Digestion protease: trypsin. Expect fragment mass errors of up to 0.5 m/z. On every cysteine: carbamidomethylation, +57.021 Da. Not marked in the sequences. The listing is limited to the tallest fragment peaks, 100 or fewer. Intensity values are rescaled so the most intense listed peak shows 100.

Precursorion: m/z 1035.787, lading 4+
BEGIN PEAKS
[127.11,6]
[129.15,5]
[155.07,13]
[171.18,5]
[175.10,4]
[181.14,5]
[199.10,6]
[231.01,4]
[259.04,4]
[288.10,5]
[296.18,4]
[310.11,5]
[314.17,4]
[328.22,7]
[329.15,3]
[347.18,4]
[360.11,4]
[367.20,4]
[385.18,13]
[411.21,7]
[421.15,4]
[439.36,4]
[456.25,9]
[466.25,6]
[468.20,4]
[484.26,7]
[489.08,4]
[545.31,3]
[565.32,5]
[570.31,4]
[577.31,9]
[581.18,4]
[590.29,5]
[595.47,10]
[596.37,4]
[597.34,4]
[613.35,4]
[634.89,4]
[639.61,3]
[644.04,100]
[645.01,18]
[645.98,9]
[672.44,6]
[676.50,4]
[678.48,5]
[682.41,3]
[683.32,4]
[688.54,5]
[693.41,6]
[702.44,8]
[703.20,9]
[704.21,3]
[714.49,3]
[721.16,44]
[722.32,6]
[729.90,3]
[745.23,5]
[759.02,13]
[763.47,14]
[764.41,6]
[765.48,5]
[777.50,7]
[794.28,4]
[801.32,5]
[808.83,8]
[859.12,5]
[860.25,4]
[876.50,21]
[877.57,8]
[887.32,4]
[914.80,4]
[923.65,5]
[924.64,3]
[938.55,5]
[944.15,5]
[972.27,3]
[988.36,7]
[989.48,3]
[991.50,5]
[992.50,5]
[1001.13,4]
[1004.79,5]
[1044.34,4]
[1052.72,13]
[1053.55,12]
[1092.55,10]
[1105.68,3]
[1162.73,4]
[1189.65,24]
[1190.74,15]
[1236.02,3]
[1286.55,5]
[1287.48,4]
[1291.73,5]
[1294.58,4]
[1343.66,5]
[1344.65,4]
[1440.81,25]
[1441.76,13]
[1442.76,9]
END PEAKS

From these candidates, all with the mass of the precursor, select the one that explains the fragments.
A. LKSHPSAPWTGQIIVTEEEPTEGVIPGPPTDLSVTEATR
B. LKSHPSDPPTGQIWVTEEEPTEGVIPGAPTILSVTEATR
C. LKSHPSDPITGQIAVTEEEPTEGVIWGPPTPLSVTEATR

A, which is LKSHPSAPWTGQIIVTEEEPTEGVIPGPPTDLSVTEATR. How many b and y ions match? 32 for A, 15 for B and 14 for C.

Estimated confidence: 0.99
Peak labels: 175.10: y1, 347.18: y3, 577.31: y5, 676.50: y6, 763.47: y7, 876.50: y8, 991.50: y9, 1092.55: y10, 1189.65: y11, 595.47: y11++, 644.04: y12++, 1343.66: y13, 1440.81: y14, 721.16: y14++, 466.25: b4, 1105.68: b10, 1162.73: b11, 759.02: b14++, 1052.72: b19++, 545.31: b5-H2O, 764.41: y7 M+1, 877.57: y8 M+1, 1190.74: y11 M+1, 1344.65: y13 M+1, 1441.76: y14 M+1